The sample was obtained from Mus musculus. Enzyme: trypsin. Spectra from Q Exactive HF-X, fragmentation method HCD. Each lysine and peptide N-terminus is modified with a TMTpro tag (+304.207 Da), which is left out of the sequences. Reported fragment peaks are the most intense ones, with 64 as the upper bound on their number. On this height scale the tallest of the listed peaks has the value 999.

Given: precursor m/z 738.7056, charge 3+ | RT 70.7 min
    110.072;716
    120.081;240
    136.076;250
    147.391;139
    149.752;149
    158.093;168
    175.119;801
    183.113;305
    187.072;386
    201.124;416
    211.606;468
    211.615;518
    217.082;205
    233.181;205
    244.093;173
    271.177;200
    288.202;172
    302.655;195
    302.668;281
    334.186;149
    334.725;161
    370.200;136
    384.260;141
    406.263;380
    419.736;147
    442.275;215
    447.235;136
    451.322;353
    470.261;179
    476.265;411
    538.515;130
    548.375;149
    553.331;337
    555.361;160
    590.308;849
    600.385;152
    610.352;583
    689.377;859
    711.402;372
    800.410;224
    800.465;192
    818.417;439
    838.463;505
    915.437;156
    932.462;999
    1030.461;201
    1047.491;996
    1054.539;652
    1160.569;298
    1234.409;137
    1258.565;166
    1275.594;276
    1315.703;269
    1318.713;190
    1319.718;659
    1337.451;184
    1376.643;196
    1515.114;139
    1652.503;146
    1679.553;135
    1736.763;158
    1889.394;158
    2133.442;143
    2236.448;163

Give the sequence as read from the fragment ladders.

A precursor at m/z 738.7056 with charge 3+ means a neutral mass of 2213.095 Da.

In the y series, reading runs from the C-terminus and begins at water plus a proton (19.018):
y1 175.119: +156.101 = R
y2 288.202: +113.083 = L/I
y4 476.265: +188.063 = possibly G + M, or S + T
y5 590.308: +114.043 = N
y6 689.377: +99.069 = V
y7 818.417: +129.040 = E
y8 932.462: +114.045 = N
y9 1047.491: +115.029 = D
y10 1160.569: +113.078 = L/I
y11 1275.594: +115.025 = D
y12 1376.643: +101.049 = T
Step from the final y ion to the whole peptide (MH+): 837.46 = a gap, not read here

We read the b series from the N-terminus, starting from a proton (1.007):
b1 406.263: +405.256 = T with the terminal +304.21
b2 553.331: +147.068 = F
b3 610.352: +57.021 = G
b5 838.463: +228.111 = possibly D + L/I, or E + V, or M + P
b7 1054.539: +216.076 = possibly C + L/I, or D + T, or E + S

These steps get as far as TFG[gap 228.111]TDLDNEVN[gap 188.063]LR, leaving the gaps open. I and L are not distinguished.

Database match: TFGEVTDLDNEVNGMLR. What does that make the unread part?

EV weighs 228.111, for the gap of 228.111.
GM weighs 188.062, for the gap of 188.063.
Total: 2213.096 Da calculated, 2213.095 Da from the precursor.

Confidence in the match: firm
What each peak is: 120.08 (immonium F) | 158.09 (y1-NH3) | 175.12 (y1) | 183.11 (internal-VT-H2O) | 187.07 (internal-GE) | 201.12 (internal-VT) | 217.08 (internal-TD) | 244.09 (internal-NE) | 271.18 (y2-NH3) | 288.20 (y2) | 406.26 (b1) | 476.27 (y4) | 553.33 (b2) | 590.31 (y5) | 610.35 (b3) | 689.38 (y6) | 800.41 (y7-H2O) | 818.42 (y7) | 838.46 (b5) | 915.44 (y8-NH3) | 932.46 (y8) | 1030.46 (y9-NH3) | 1047.49 (y9) | 1054.54 (b7) | 1160.57 (y10) | 1258.57 (y11-NH3) | 1275.59 (y11) | 1376.64 (y12)